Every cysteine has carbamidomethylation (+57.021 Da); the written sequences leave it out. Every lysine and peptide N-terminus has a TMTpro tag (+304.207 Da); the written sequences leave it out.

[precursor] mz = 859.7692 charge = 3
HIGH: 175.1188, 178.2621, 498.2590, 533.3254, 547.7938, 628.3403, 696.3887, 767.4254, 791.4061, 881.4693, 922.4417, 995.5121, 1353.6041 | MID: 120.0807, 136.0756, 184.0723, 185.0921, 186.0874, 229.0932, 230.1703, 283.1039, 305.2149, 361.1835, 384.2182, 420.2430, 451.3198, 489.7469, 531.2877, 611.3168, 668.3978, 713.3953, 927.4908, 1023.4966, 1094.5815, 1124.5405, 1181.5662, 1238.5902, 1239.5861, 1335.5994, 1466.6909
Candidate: DLYANTVLSGGTTMYPDIADR (prob. 90%)
Molecular formula: C106[13C]7H178N26[15N]2O38S; Precursor error: +4.1 ppm; Intensity explained: 34%; Cleavages seen: 7 of 20; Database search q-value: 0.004; Organism: Mus musculus
Identified fragments: 696.3887 b3, 767.4254 b4, 533.3254 b2, 881.4693 b5, 175.1188 y1, 136.0756 imm. Y, 420.2430 b1, 361.1835 y3, 305.2149 tag ion, 668.3978 a3

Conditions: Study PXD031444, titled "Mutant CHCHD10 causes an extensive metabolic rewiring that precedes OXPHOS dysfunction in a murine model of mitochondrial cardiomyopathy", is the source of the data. organism=Mus musculus. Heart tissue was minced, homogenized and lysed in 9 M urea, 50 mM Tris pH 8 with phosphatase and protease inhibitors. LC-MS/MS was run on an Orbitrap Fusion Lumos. Sample details: material: heart. Protease for the digest: trypsin. Fragmentation was carried out by HCD, with Orbitrap Fusion Lumos as the instrument.